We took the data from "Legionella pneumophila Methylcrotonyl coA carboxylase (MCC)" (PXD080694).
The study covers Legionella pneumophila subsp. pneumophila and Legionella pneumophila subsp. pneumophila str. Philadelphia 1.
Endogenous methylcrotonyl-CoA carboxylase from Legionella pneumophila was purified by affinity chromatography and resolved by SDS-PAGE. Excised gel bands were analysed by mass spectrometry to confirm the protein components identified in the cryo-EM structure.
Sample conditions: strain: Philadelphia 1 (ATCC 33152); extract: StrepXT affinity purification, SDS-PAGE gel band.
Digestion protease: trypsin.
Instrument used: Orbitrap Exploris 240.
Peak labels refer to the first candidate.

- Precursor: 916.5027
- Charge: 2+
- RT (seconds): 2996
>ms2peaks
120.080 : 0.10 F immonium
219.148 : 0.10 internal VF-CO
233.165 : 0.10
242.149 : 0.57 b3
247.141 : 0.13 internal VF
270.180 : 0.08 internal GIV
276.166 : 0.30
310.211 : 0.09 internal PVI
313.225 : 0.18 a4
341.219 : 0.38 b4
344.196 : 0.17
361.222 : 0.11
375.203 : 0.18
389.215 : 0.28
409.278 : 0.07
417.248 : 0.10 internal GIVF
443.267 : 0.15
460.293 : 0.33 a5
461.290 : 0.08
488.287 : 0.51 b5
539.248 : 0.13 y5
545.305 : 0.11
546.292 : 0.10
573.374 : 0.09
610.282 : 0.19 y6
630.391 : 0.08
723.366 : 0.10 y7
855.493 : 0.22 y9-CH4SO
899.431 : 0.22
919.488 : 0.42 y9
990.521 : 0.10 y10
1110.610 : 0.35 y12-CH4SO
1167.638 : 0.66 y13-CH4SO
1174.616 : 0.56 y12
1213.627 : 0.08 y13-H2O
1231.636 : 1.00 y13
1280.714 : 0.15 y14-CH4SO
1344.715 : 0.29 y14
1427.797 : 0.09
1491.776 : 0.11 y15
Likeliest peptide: AGIVFIGPSAPVIATM(+15.99)GSK
Posterior probability: 99%
Mods: oxidation on M16
Formula: C83H138N20O24S
Error: -0.3 ppm
Matched intensity: 76%
Cleavages seen: 10 of 18
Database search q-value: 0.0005
Species: Legionella pneumophila
Residues whose order the peaks leave open: A1-I3, P8-S9, P11-V12, T15-K19